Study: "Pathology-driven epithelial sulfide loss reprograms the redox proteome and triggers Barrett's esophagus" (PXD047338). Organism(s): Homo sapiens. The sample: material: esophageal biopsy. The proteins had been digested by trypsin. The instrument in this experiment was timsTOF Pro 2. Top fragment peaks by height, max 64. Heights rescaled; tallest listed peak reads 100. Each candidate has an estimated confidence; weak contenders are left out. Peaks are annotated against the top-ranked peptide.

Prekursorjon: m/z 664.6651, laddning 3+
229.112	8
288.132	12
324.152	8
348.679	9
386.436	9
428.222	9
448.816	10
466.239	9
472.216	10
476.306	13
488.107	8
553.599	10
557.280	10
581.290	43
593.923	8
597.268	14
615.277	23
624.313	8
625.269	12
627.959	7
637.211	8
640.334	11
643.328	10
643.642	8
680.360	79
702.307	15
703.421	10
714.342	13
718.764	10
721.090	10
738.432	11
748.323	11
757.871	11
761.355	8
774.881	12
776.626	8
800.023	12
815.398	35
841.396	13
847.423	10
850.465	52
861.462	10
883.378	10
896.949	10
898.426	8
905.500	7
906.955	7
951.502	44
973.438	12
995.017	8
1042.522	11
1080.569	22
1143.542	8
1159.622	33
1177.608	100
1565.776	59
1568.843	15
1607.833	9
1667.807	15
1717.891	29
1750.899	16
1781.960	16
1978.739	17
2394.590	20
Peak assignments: 581.290 y5, 680.360 y6, 850.465 y8, 951.502 y9, 1080.569 y10, 1177.608 y11, 1565.776 y14, 714.342 b6, 815.398 b7, 774.881 y14-NH3++, 288.132 internal PW(kyn), 324.152 internal PEP, 615.277 internal PEPW(kyn)T
Candidate sequences:
* LSPEPW(kyn)TPETGLVTDAFK (confidence 35%)
Observed mass: 1990.973 Da